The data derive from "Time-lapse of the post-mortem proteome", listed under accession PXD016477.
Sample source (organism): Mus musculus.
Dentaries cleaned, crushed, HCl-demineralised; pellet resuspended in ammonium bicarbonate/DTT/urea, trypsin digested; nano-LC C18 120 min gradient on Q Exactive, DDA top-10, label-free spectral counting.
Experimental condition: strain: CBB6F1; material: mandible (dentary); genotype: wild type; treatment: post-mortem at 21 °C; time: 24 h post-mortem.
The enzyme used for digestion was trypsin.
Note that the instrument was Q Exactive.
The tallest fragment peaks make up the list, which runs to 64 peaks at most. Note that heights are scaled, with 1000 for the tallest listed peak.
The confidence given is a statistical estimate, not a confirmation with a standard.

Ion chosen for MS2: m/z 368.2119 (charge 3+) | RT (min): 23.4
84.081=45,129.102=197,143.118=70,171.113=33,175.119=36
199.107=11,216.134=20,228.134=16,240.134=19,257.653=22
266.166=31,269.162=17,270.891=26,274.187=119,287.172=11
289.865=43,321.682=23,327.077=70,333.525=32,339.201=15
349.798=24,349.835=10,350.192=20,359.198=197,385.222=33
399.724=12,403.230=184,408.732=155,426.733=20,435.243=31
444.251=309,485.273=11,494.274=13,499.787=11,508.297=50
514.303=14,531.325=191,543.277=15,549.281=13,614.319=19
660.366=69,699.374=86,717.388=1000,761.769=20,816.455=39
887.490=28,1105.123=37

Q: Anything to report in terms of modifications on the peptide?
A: No.

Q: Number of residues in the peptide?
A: 10 residues in total.

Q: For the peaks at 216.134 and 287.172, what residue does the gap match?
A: Here the gap is 71.038, a match for alanine (A) with its residue mass of 71.037.

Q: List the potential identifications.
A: SKAVGEKEVR (0.99)

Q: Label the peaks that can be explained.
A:
m/z 717.39: y_6+
m/z 444.25: y_8++
m/z 359.20: y_6++
m/z 531.33: y_4+
m/z 403.23: y_3+
m/z 408.73: y_7++
m/z 274.19: y_2+
m/z 699.37: y_6-H2O+
m/z 143.12: int(AV-CO)
m/z 660.37: y_5+
m/z 508.30: y_9++
m/z 84.08: imm. K-NH3
m/z 816.46: y_7+
m/z 175.12: y_1+
m/z 385.22: y_3-H2O+
m/z 171.11: int(AV)
m/z 266.17: y_4++
m/z 435.24: y_8-H2O++
m/z 887.49: y_8+
m/z 321.68: y_5-H2O++
m/z 257.65: y_4-NH3++
m/z 216.13: b_2+
m/z 350.19: y_6-H2O++
m/z 269.16: b_3-H2O+
m/z 228.13: int(AVG)
m/z 339.20: y_9+++
m/z 514.30: y_4-NH3+
m/z 399.72: y_7-H2O++
m/z 287.17: b_3+
m/z 499.79: y_9-NH3++
m/z 199.11: b_2-NH3+